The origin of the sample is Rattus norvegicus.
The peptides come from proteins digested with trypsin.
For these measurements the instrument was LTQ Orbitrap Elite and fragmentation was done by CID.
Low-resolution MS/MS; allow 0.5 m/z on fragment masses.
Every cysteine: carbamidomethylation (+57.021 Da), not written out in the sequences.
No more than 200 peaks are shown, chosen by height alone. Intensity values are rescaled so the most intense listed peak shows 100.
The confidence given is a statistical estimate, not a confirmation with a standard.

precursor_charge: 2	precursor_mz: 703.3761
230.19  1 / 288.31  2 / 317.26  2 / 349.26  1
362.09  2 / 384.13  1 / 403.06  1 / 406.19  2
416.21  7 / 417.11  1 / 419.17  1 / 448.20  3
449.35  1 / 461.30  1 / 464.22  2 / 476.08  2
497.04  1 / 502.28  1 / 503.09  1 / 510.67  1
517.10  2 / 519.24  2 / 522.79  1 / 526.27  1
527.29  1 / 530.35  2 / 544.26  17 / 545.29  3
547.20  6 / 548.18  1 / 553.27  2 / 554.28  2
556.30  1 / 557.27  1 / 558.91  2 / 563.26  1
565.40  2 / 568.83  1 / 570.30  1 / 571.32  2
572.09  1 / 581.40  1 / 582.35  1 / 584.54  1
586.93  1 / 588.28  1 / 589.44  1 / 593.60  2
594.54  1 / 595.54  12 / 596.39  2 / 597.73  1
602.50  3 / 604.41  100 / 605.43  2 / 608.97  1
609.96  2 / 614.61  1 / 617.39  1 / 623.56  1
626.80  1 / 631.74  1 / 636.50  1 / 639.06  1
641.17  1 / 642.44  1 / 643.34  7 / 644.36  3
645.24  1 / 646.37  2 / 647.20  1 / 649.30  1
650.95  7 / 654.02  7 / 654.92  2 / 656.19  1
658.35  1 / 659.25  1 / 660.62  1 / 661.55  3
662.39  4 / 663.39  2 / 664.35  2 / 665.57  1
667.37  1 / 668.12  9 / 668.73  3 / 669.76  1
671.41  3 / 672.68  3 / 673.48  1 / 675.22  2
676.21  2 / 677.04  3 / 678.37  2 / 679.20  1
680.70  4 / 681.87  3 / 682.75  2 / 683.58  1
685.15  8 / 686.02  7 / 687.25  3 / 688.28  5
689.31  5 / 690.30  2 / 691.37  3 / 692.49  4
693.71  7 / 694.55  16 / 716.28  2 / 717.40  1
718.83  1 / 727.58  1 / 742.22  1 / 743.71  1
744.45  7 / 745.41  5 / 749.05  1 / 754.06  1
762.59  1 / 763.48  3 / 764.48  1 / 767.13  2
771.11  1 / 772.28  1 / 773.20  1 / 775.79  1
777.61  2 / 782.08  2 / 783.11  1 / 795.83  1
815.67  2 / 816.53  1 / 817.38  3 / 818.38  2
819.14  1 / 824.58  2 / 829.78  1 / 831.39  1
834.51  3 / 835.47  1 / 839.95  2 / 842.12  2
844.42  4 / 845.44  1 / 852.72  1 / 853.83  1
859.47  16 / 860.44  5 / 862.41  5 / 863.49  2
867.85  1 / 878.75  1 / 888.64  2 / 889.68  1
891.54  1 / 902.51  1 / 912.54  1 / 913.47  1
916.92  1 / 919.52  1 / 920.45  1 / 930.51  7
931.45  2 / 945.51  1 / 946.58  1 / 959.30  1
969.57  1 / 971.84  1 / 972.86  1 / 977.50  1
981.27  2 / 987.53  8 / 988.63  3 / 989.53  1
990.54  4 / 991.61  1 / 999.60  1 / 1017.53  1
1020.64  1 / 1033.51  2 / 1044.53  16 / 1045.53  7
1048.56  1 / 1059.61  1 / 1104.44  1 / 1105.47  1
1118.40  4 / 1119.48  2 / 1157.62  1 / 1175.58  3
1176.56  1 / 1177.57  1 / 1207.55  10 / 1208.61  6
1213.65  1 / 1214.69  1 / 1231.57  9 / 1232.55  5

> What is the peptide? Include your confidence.
#1 VVYGGADTVQQIR (99%)

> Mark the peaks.
604.41: y11++; 544.26: y4+; 694.55: precursor-H2O++; 1044.53: y10+; 859.47: y7+; 595.54: y11-H2O++; 1207.55: y11+; 1231.57: b12+; 987.53: y9+; 643.34: y5+; 416.21: y3+; 930.51: y8+; 744.45: y6+; 1045.53: y10+ iso1; 547.20: b6+; 1208.61: y11+ iso1; 862.41: b9+; 860.44: y7+ iso1; 1232.55: b12+ iso1; 844.42: b9-H2O+; 990.54: b10+; 662.39: b7+; 988.63: y9+ iso1; 448.20: a5+; 763.48: b8+; 545.29: y4+ iso1; 288.31: y2+; 863.49: b9+ iso1; 931.45: y8+ iso1; 845.44: b9-H2O+ iso1; 548.18: b6+ iso1; 991.61: b10+ iso1; 764.48: b8+ iso1; 417.11: y3+ iso1

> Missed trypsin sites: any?
None.

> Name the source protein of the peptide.
RNA helicase (Ddx3y, A0A8I6A7A4), residues 292 to 304 (shared; other genes: 1).